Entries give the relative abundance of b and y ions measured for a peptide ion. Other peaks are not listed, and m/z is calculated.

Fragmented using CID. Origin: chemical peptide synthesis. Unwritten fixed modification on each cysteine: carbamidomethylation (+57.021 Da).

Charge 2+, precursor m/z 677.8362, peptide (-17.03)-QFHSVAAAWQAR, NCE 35
246.16 2 y2
374.21 9 y3
396.17 21 b3
483.20 22 b4
548.79 16 y10(2+)
555.26 2 b10(2+)
560.29 27 y4
582.27 22 b5
631.33 35 y5
653.30 38 b6
702.37 48 y6
724.34 23 b7
773.41 100 y7
795.38 19 b8
872.47 27 y8
959.51 34 y9
981.46 4 b9
1109.52 3 b10
1180.55 2 b11

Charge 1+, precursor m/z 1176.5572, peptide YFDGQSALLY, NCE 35
426.17 2 b3
566.32 2 y5
611.25 9 b5
698.28 5 b6
751.40 13 y7
769.32 19 b7
866.43 3 y8
882.40 60 b8
995.48 100 b9

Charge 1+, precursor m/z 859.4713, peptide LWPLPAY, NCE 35
300.17 11 b2
350.17 60 y3
397.22 9 b3
463.26 2 y4
510.31 22 b4
560.31 100 y5
607.36 3 b5
678.40 21 b6
746.39 6 y6

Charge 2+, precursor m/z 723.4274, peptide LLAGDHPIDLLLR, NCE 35
227.18 2 b2
288.20 2 y2
401.29 3 y3
420.27 2 y7(2+)
470.26 4 b5
488.80 13 y8(2+)
514.37 34 y4
546.31 3 y9(2+)
574.82 15 y10(2+)
579.83 13 b11(2+)
607.32 33 b6
610.34 68 y11(2+)
629.40 8 y5
666.89 19 y12(2+)
704.37 3 b7
742.48 4 y6
817.46 4 b8
839.53 100 y7
932.48 28 b9
976.59 26 y8
1045.57 5 b10
1091.62 3 y9
1148.64 7 y10
1158.65 4 b11
1219.68 10 y11
1271.74 6 b12

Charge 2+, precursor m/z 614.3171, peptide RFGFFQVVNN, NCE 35
247.10 36 y2
328.17 4 b5(2+)
346.17 26 y3
392.20 2 b6(2+)
441.73 21 b7(2+)
445.24 19 y4
491.27 34 b8(2+)
508.27 12 b4
548.29 59 b9(2+)
573.30 15 y5
655.34 11 b5
720.37 7 y6
783.39 27 b6
882.46 63 b7
981.53 100 b8
1095.57 17 b9

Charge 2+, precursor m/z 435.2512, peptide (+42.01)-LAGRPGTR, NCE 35
175.12 31 y1
215.62 2 y4(2+)
227.14 12 b2
269.16 3 b5(2+)
276.17 3 y2
284.16 5 b3
293.67 2 y5(2+)
322.19 7 y6(2+)
333.19 4 y3
357.70 16 y7(2+)
430.24 100 y4
440.26 19 b4
537.31 1 b5
594.34 2 b6
643.36 2 y6
695.38 33 b7
714.40 8 y7

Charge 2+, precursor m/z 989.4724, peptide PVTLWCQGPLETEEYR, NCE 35
298.18 4 b3
338.18 8 y2
411.26 11 b4
467.22 8 y3
596.27 9 y4
597.34 14 b5
611.29 1 y10(2+)
691.31 4 y11(2+)
697.32 38 y5
757.37 10 b6
784.35 8 y12(2+)
826.36 22 y6
840.89 8 y13(2+)
885.43 27 b7
891.41 15 y14(2+)
939.44 3 y7
940.95 7 y15(2+)
942.45 17 b8
1036.49 43 y8
1039.50 1 b9
1093.52 100 y9
1152.59 8 b10
1221.57 31 y10
1281.63 20 b11
1381.61 85 y11
1382.68 41 b12
1511.72 5 b13
1567.68 46 y12
1640.76 6 b14
1680.77 14 y13
1781.82 6 y14
1803.83 6 b15

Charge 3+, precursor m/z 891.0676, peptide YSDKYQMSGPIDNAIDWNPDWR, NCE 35
344.16 2 y5(2+)
361.20 34 y2
366.13 1 b3
437.20 1 y6(2+)
458.70 2 b7(2+)
476.23 4 y3
494.22 5 b4
494.72 4 y7(2+)
502.21 2 b8(2+)
530.72 2 b9(2+)
551.26 4 y8(2+)
573.28 50 y4
579.25 2 b10(2+)
586.78 2 y9(2+)
635.79 3 b11(2+)
643.80 4 y10(2+)
657.29 8 b5
687.32 46 y5
693.31 6 b12(2+)
701.31 4 y11(2+)
750.33 10 b13(2+)
757.85 3 y12(2+)
785.35 49 b6
806.38 22 y13(2+)
834.89 25 y14(2+)
842.39 27 b15(2+)
873.40 79 y6
878.41 15 y15(2+)
899.90 5 b16(2+)
916.39 23 b7
943.93 12 y16(2+)
988.43 100 y7
992.94 10 b17(2+)
1003.42 17 b8
1007.96 6 y17(2+)
1049.96 39 b18(2+)
1060.44 13 b9
1089.49 6 y18(2+)
1098.49 4 b19(2+)
1101.51 51 y8
1153.54 5 y19(2+)
1156.00 15 b20(2+)
1157.49 5 b10
1172.55 11 y9
1211.05 3 y20(2+)
1249.04 8 b21(2+)
1254.57 3 y21(2+)
1270.58 9 b11
1286.59 8 y10
1385.60 5 b12
1401.62 8 y11
1499.65 2 b13
1570.68 2 b14
1683.77 2 b15

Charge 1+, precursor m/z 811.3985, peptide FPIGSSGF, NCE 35
245.13 9 b2
310.14 9 y3
358.21 35 b3
397.17 4 y4
415.23 37 b4
454.19 28 y5
502.27 33 b5
567.28 26 y6
589.30 27 b6
646.32 35 b7
664.33 100 y7

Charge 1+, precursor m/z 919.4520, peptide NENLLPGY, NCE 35
336.16 3 y3
358.14 3 b3
449.24 5 y4
471.22 13 b4
584.30 100 b5
676.37 2 y6
681.36 2 b6
738.38 3 b7

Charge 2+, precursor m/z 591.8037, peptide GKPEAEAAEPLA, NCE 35
186.12 3 b2
203.14 3 y2
300.19 47 y3
412.22 4 b4
429.23 8 y4
483.26 7 b5
490.74 13 b10(2+)
500.27 2 y5
547.28 42 b11(2+)
563.29 1 y11(2+)
571.31 8 y6
612.30 9 b6
683.34 7 b7
700.35 4 y7
754.37 19 b8
771.39 2 y8
883.42 100 b9
980.47 1 b10
997.48 17 y10